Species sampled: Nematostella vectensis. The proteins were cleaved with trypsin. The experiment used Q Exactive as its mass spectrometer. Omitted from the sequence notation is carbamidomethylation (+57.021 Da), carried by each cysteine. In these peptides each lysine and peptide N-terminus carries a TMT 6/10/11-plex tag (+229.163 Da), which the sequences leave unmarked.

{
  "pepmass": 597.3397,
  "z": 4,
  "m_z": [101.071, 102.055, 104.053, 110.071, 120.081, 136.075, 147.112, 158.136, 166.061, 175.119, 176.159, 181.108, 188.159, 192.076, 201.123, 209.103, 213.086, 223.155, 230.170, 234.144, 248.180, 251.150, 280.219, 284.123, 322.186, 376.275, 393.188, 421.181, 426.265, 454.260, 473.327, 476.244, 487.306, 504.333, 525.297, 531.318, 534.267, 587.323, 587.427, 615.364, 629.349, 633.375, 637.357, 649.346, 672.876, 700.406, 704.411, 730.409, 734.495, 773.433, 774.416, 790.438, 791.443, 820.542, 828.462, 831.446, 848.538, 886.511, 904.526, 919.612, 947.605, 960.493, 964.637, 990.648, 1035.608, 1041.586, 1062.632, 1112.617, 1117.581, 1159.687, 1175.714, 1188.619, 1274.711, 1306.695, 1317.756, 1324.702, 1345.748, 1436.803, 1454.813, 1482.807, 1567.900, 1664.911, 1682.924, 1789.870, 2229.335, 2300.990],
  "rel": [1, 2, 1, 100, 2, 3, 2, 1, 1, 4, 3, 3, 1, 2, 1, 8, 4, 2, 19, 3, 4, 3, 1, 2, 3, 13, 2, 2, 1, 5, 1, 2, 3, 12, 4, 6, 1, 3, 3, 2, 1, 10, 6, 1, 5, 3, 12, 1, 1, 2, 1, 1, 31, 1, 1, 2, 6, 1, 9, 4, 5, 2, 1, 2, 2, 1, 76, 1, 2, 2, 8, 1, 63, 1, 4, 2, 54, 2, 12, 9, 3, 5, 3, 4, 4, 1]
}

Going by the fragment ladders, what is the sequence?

For precursor m/z 597.3397 and charge 4+: neutral mass 2385.330 Da.

From a start of water plus a proton (19.018), the y ions read from the C-terminal end:
y1 376.275: +357.257 = K(+229.16)
y2 504.333: +128.058 = Q
y3 633.375: +129.042 = E
y4 704.411: +71.036 = A
y5 791.443: +87.032 = S
y6 904.526: +113.083 = L/I
y7 1041.586: +137.060 = H
y8 1112.617: +71.031 = A
y10 1324.702: +212.085 = a gap (could be D + P, in either order)
What is left from the last y ion to MH+: 1061.63 = an unresolved gap

b ions read from the N-terminal end; the starting point is a proton (1.007):
b1 587.427: +586.420 = K(+229.16) with the terminal +229.16
b2 734.495: +147.068 = F
b3 848.538: +114.043 = N
b4 947.605: +99.067 = V
b5 1062.632: +115.027 = D
b6 1159.687: +97.055 = P
b7 1274.711: +115.024 = D
b8 1345.748: +71.037 = A
b9 1482.807: +137.059 = H
b11 1682.924: +200.117 = a gap (could be L/I + S, or T + V, in either order)

Answer: the peptide is KFNVDPDAHLSAEQK, with calculated mass 2385.326 Da. Note that the steps do not separate L from I.

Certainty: 99%
Ions assigned:
ion	m/z
Imm-Q	101.071
Imm-E	102.055
Imm-H	110.071
Imm-F	120.081
internal-AH-CO	181.108
internal-LS	201.123
internal-AH	209.103
internal-DP	213.086
internal-HL-CO	223.155
whole tag	230.170
internal-HL	251.150
internal-PDA	284.123
internal-AHL	322.186
y1	376.275
internal-PDAH	421.181
y2-NH3	487.306
y2	504.333
internal-PDAHL	534.267
b1	587.427
y3-H2O	615.364
b7-NH3²⁺	629.349
y3	633.375
y4	704.411
b2	734.495
y5-H2O	773.433
y5-NH3	774.416
y5	791.443
a3	820.542
b3	848.538
y6-H2O	886.511
y6	904.526
a4	919.612
b4	947.605
y7	1041.586
b5	1062.632
y8	1112.617
b6	1159.687
b7	1274.711
y10-H2O	1306.695
a8	1317.756
y10	1324.702
b8	1345.748
a9	1454.813
b9	1482.807
b11-H2O	1664.911
b11	1682.924